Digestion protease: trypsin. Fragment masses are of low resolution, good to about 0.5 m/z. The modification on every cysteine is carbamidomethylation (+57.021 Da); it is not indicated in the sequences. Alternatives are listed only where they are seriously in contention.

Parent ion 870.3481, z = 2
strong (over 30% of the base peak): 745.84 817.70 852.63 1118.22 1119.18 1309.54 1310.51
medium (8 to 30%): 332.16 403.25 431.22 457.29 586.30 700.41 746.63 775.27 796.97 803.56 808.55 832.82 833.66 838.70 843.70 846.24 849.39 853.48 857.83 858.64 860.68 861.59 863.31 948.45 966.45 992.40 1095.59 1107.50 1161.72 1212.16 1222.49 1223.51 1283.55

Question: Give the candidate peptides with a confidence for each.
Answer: {"TDDVSDDEYNEFYK": 0.99}

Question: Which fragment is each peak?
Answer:
b3+	332.16
a4+	403.25
b4+	431.22
y3+	457.29
y4+	586.30
y5+	700.41
parent-H2O++	861.59
y6+	863.31
y7+	992.40
y8+	1107.50
y9+	1222.49
y9+ iso1	1223.51
b11+	1283.55
y10+	1309.54
y10+ iso1	1310.51

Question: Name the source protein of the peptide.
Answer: Endoplasmin (CGI_10025730, K1QX26), residues 155 to 168; the same sequence is also encoded elsewhere (other genes: 1).

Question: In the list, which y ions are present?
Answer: y3, y4, y5, y6, y7, y8, y9 and y10.

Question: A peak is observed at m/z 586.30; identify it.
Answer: The identity of the m/z 586.30 peak is y4+: the last 4 residues (EFYK), charge 1+.

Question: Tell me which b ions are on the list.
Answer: b3, b4 and b11.